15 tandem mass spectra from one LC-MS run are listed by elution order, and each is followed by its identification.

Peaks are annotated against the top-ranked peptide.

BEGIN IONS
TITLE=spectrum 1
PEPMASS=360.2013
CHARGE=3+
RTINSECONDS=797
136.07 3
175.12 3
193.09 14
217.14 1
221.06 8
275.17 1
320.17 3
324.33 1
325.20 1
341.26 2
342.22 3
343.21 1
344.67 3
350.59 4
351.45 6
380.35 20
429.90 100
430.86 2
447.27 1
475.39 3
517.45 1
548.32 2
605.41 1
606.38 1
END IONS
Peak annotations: y6++ at 344.67 | y7++ at 380.35 | y8++ at 429.90 | y9+++ at 341.26 | b2 at 221.06 | b3 at 320.17 | a2 at 193.09 | immonium Y at 136.07
Peptide candidates:
1. GYVAAEVNKK (confidence 0.90)

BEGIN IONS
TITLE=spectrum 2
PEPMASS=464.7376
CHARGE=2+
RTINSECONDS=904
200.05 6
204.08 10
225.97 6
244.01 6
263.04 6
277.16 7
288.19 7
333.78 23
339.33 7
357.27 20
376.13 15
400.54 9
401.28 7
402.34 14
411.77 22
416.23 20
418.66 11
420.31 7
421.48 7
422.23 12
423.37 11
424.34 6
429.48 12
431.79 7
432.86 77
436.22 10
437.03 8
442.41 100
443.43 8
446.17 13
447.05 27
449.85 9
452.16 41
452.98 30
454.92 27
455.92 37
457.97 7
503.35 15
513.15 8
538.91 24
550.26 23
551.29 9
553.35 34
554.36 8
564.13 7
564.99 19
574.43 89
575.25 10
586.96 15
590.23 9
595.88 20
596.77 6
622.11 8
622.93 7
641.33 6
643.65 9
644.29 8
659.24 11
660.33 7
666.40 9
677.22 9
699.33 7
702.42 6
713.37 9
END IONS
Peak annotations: y2 at 288.19 | y3 at 416.23 | y4 at 553.35 | y4++ at 277.16 | y5 at 666.40 | y5++ at 333.78 | b2 at 263.04 | b3 at 376.13 | b4 at 513.15 | b5 at 641.33 | precursor-H2O++ at 455.92 | y4 13C at 554.36
Peptide candidates:
1. M(ox)DIHQLR (confidence 0.90)

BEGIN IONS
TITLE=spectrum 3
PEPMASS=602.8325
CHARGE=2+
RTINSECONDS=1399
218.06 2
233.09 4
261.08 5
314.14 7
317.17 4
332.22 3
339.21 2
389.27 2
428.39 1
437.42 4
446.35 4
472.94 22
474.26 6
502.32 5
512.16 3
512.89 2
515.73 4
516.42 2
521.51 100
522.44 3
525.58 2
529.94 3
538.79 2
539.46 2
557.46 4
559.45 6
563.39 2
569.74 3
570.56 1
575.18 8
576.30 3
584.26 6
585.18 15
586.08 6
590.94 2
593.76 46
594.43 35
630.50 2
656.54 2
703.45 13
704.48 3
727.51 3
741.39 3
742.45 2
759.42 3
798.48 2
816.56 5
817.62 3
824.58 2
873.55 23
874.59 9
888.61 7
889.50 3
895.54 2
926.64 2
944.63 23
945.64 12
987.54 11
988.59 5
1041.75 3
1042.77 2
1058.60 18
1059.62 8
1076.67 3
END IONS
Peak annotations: y2 at 218.06 | y3 at 317.17 | y4 at 446.35 | y5 at 575.18 | y6 at 703.45 | y7 at 816.56 | y8 at 873.55 | y8++ at 437.42 | y9 at 944.63 | y9++ at 472.94 | y10++ at 521.51 | b2 at 261.08 | b3 at 332.22 | b4 at 389.27 | b5 at 502.32 | b6 at 630.50 | b7 at 759.42 | b8 at 888.61 | b9 at 987.54 | b10 at 1058.60 | y7-H2O at 798.48 | y9-H2O at 926.64 | b3-H2O at 314.14 | b7-H2O at 741.39 | a2 at 233.09 | precursor-H2O++ at 593.76 | y5 13C at 576.30 | y6 13C at 704.48 | y7 13C at 817.62 | y8 13C at 874.59 | b8 13C at 889.50 | y9 13C at 945.64 | b9 13C at 988.59 | b10 13C at 1059.62
Peptide candidates:
1. YPAGLKEEVAK (confidence 0.99)

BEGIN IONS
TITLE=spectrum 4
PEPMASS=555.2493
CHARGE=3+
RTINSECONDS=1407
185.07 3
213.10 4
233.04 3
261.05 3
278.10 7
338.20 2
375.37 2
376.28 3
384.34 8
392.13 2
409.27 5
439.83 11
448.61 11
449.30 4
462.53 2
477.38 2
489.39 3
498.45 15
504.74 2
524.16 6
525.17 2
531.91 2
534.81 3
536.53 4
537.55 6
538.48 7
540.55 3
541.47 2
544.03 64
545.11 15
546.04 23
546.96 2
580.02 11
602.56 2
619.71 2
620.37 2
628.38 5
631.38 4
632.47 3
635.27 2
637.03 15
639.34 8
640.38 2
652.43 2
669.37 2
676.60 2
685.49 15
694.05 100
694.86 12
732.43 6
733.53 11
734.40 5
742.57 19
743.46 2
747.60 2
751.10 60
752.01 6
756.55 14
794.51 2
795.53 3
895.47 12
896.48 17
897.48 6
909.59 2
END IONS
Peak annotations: y2 at 338.20 | y3 at 409.27 | y4 at 524.16 | y5 at 639.34 | y6++ at 384.34 | y7 at 896.48 | y7++ at 448.61 | y8++ at 498.45 | y9++ at 580.02 | y10++ at 637.03 | y11++ at 694.05 | y12++ at 751.10 | b2 at 278.10 | b5 at 669.37 | y7-H2O++ at 439.83 | y4 13C at 525.17 | y5 13C at 640.38
Peptide candidates:
1. YNNNYVEKDDAYR (confidence 0.99)

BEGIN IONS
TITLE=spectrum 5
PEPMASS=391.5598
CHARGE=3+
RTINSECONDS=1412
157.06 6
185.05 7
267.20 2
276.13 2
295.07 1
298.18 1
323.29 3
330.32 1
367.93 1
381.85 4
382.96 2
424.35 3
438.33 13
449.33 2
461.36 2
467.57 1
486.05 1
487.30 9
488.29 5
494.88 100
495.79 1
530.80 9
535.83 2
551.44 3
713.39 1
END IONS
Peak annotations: y2 at 276.13 | y6++ at 381.85 | y7++ at 438.33 | y8++ at 494.88 | y9++ at 551.44 | b2 at 185.05 | a2 at 157.06
Peptide candidates:
1. ALLLTNRDEK (confidence 0.99)

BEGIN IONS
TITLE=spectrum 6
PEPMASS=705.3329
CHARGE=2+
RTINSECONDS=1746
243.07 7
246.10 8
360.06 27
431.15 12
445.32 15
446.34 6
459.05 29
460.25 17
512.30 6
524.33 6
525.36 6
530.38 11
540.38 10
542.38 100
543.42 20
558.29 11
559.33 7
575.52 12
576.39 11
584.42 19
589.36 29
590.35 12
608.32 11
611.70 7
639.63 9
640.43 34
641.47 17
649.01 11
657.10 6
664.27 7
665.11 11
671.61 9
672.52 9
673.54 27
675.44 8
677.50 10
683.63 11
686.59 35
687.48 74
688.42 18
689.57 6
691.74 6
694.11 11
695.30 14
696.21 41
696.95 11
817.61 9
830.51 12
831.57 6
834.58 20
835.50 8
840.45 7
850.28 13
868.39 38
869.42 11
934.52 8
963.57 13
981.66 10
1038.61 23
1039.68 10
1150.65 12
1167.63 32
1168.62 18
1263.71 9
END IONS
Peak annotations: y4 at 445.32 | y5 at 542.38 | y7 at 834.58 | y8 at 981.66 | y9 at 1038.61 | y10 at 1167.63 | y10++ at 584.42 | y11++ at 649.01 | b2 at 243.07 | b7 at 868.39 | b11 at 1263.71 | y5-H2O at 524.33 | y5-NH3 at 525.36 | y8-H2O at 963.57 | b5-H2O at 558.29 | a7 at 840.45 | b10 or y10-NH3 at 1150.65 | precursor-H2O++ at 696.21 | y4 13C at 446.34 | y5 13C at 543.42 | y7 13C at 835.50 | b7 13C at 869.42 | y9 13C at 1039.68 | y10 13C at 1168.62
Peptide candidates:
1. IEEGM(ox)EYPGQIK (confidence 0.99)

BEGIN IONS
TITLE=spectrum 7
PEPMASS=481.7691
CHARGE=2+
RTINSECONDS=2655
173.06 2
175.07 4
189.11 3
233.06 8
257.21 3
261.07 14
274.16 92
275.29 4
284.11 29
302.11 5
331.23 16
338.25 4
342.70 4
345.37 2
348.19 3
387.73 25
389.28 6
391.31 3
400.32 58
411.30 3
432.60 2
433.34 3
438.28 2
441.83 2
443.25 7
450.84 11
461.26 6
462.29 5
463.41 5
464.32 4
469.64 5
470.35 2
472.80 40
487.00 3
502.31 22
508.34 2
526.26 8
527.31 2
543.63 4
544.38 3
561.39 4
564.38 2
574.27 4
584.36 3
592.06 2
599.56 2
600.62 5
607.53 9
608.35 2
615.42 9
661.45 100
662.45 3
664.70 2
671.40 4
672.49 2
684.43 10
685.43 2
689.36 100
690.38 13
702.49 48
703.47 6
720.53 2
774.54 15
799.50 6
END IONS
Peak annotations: y1 at 175.07 | y2 at 274.16 | y3 at 389.28 | y4 at 502.31 | y5 at 615.42 | y6 at 702.49 | y7 at 799.50 | y7++ at 400.32 | b2 at 261.07 | b3 at 348.19 | b4 at 461.26 | b5 at 574.27 | b6 at 689.36 | y2-NH3 at 257.21 | y6-H2O at 684.43 | b4-H2O at 443.25 | b6-H2O at 671.40 | a2 at 233.06 | precursor-H2O++ at 472.80 | b6-H2O 13C at 672.49 | b6 13C at 690.38 | y6 13C at 703.47
Peptide candidates:
1. YPSIIDVR (confidence 0.99)

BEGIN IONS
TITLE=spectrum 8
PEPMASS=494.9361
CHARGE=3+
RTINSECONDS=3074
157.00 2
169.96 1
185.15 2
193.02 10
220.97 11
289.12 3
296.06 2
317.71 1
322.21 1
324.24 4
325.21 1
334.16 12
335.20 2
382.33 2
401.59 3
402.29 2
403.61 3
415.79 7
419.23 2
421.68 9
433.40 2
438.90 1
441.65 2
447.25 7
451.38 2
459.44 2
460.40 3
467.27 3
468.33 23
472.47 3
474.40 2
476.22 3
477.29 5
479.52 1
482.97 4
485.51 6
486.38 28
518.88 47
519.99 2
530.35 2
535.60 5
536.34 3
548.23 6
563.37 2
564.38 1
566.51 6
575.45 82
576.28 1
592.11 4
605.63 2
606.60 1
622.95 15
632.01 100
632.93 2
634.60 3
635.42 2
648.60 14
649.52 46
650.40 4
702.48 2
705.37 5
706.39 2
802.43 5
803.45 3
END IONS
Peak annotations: y4 at 563.37 | y8++ at 468.33 | y9++ at 518.88 | y10++ at 575.45 | y11++ at 632.01 | y11+++ at 421.68 | b2 at 220.97 | b3 at 334.16 | b4 at 447.25 | b5 at 548.23 | y11-H2O++ at 622.95 | a2 at 193.02
Peptide candidates:
1. GYLLTGDEAFLKR (confidence 0.99)

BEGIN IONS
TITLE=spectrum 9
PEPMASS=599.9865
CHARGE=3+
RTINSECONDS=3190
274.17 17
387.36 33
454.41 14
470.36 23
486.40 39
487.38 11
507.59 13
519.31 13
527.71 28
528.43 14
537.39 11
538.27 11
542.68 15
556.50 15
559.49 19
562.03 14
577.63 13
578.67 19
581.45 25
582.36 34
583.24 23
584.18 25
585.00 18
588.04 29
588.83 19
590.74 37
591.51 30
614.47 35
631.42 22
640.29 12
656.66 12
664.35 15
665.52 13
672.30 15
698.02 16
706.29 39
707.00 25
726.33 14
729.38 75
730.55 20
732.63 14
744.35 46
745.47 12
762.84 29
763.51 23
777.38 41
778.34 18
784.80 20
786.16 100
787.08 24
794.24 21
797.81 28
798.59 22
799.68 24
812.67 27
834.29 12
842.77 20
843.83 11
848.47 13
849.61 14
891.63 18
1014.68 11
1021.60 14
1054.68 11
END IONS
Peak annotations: y2 at 274.17 | y3 at 387.36 | y4 at 486.40 | y5 at 614.47 | y6 at 777.38 | y7 at 891.63 | y8 at 1054.68 | y15++ at 799.68 | b8 at 631.42 | b9 at 744.35 | b10++ at 454.41 | b11 at 1021.60 | b14++ at 706.29 | b16++ at 812.67 | y4 13C at 487.38 | b9 13C at 745.47 | y6 13C at 778.34
Peptide candidates:
1. ISGSSAGALYNYQVLVR (confidence 0.99)

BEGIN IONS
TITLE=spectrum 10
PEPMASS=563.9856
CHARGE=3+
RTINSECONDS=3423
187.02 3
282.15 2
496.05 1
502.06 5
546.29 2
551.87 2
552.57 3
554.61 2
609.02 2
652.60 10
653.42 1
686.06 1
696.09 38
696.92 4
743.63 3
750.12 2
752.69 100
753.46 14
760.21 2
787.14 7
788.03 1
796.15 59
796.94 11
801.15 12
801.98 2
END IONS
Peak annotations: y11++ at 652.60 | y12++ at 696.09 | y13++ at 752.69 | y13+++ at 502.06 | y14++ at 796.15 | b2 at 187.02 | y13-H2O++ at 743.63 | y14-H2O++ at 787.14
Peptide candidates:
1. VSLSSWVSDKEIVLK (confidence 0.90)

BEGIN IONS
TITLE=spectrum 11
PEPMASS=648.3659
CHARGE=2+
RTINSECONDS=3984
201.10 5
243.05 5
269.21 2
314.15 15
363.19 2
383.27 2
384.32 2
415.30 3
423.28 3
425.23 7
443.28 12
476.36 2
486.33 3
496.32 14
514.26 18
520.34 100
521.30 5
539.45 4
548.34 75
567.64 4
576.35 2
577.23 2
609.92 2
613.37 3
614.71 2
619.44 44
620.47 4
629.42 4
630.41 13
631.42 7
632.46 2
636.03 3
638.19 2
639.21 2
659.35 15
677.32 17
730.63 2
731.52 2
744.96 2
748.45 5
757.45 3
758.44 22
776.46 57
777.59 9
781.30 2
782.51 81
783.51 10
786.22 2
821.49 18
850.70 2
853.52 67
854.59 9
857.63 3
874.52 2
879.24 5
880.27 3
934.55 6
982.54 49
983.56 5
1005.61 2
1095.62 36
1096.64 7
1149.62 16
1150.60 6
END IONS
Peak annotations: y3 at 423.28 | y4 at 520.34 | y5 at 619.44 | y6 at 782.51 | y7 at 853.52 | y8 at 982.54 | y9 at 1095.62 | y9++ at 548.34 | b2 at 201.10 | b3 at 314.15 | b4 at 443.28 | b5 at 514.26 | b6 at 677.32 | b7 at 776.46 | b10 at 1149.62 | b4-H2O at 425.23 | b5-H2O at 496.32 | b6-H2O at 659.35 | b7-H2O at 758.44 | a4 at 415.30 | a5 at 486.33 | a7 at 748.45 | y4 13C at 521.30 | y5 13C at 620.47 | b7 13C at 777.59 | y6 13C at 783.51 | y7 13C at 854.59 | y8 13C at 983.56 | y9 13C at 1096.64 | b10 13C at 1150.60
Peptide candidates:
1. SILEAYVPYLK (confidence 0.99)

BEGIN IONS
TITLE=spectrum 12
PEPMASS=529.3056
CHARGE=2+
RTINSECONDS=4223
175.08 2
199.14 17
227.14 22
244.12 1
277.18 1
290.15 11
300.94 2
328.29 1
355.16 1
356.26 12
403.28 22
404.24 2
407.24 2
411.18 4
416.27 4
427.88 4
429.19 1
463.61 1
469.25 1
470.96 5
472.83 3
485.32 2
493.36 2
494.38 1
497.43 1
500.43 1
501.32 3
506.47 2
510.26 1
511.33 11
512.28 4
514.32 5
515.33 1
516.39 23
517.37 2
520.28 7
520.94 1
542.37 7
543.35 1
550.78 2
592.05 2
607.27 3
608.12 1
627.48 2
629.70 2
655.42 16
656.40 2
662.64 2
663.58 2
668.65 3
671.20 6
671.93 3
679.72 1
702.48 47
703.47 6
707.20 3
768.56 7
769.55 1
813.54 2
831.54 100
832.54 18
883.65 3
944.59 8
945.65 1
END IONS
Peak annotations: y2 at 290.15 | y3 at 403.28 | y4 at 516.39 | y5 at 702.48 | y6 at 831.54 | y6++ at 416.27 | y7 at 944.59 | y7++ at 472.83 | b2 at 227.14 | b3 at 356.26 | b4 at 542.37 | b5 at 655.42 | b6 at 768.56 | b7 at 883.65 | y6-H2O at 813.54 | a2 at 199.14 | a4 at 514.32 | a5 at 627.48 | y3 13C at 404.24 | y4 13C at 517.37 | b4 13C at 543.35 | b5 13C at 656.40 | y5 13C at 703.47 | b6 13C at 769.55 | y6 13C at 832.54 | y7 13C at 945.65
Peptide candidates:
1. ILEWILDR (confidence 0.99)

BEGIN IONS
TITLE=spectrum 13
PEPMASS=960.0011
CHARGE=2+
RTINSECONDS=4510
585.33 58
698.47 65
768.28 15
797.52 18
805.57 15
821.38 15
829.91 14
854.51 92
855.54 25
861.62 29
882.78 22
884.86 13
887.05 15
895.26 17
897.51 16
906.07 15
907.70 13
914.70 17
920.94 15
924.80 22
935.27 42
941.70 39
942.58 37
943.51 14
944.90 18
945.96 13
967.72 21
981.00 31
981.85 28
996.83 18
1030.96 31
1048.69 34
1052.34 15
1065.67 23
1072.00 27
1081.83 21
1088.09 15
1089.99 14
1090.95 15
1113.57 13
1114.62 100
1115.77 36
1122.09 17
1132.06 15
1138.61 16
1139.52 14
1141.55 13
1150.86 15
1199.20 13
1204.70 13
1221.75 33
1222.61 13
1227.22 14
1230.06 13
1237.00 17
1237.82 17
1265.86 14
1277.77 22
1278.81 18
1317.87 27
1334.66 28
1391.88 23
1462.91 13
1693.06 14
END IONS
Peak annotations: y4 at 585.33 | y5 at 698.47 | y6 at 797.52 | y7 at 854.51 | y8 at 967.72 | y9 at 1114.62 | y10 at 1277.77 | y11 at 1391.88 | y12 at 1462.91 | y14 at 1693.06 | b7 at 805.57 | b9 at 1065.67 | b11 at 1221.75 | b12 at 1334.66 | b11-NH3 at 1204.70 | y7 13C at 855.54 | y9 13C at 1115.77 | b11 13C at 1222.61 | y10 13C at 1278.81
Peptide candidates:
1. LIDDANYFLGVIYFQK (confidence 0.99)

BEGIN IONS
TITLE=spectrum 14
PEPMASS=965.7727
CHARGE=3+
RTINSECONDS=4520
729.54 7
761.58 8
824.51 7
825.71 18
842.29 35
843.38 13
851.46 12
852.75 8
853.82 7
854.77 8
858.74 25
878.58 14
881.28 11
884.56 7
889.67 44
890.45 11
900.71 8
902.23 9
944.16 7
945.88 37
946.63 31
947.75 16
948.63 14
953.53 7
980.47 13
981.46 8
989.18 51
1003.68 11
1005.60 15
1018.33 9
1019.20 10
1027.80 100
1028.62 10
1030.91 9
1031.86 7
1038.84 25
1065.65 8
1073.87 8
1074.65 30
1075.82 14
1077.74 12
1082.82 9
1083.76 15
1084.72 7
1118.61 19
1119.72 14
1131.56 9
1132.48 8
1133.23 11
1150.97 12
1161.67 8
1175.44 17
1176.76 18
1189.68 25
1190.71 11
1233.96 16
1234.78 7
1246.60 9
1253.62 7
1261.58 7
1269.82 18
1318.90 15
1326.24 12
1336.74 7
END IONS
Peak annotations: y8 at 878.58 | y10 at 1074.65 | y11 at 1189.68 | y12 at 1336.74 | y14++ at 761.58 | y15++ at 825.71 | y16++ at 889.67 | y17++ at 945.88 | y18++ at 1027.80 | b8 at 1005.60 | b9 at 1118.61 | b19++ at 1131.56 | b7-H2O at 824.51 | y10 13C at 1075.82 | b9 13C at 1119.72 | y11 13C at 1190.71
Peptide candidates:
1. GEFFDFVYLQQNAFDPVDEATSAER (confidence 0.90)

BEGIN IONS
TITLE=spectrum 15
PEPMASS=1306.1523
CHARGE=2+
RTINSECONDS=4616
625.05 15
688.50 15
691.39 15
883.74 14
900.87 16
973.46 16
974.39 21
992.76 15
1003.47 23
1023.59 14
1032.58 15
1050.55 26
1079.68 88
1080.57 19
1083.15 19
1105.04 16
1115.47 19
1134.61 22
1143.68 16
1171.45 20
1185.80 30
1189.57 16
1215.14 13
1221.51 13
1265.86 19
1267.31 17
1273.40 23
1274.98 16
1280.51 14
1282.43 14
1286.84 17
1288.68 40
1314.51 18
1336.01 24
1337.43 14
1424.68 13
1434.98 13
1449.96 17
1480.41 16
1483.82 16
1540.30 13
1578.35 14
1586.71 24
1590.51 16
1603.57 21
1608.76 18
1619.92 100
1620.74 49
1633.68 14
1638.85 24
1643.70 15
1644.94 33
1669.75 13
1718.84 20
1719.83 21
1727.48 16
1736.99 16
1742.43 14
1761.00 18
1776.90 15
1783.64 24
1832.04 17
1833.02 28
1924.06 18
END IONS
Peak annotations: y7 at 688.50 | y10 at 1003.47 | y11 at 1134.61 | y16 at 1619.92 | y17 at 1718.84 | y18 at 1832.04 | b15 at 1608.76 | y16 13C at 1620.74 | y17 13C at 1719.83
Peptide candidates:
1. ASMYDLVLVGEEGLMSEVIGISGNK (confidence 0.90)

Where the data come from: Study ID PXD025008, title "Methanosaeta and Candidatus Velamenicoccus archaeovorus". Sample conditions: run type: fraction series; organism: Methanosaeta and Candidatus Velamenicoccus archaeovorus (enrichment culture); material: cells; medium: methanogenic medium with limonene as carbon source; extract: 10 000 S pellet (10kS cells); fraction: gel slice 04. The digest was prepared with trypsin. Acquisition: CID on LTQ Orbitrap Velos. Expect fragment mass errors of up to 0.5 m/z.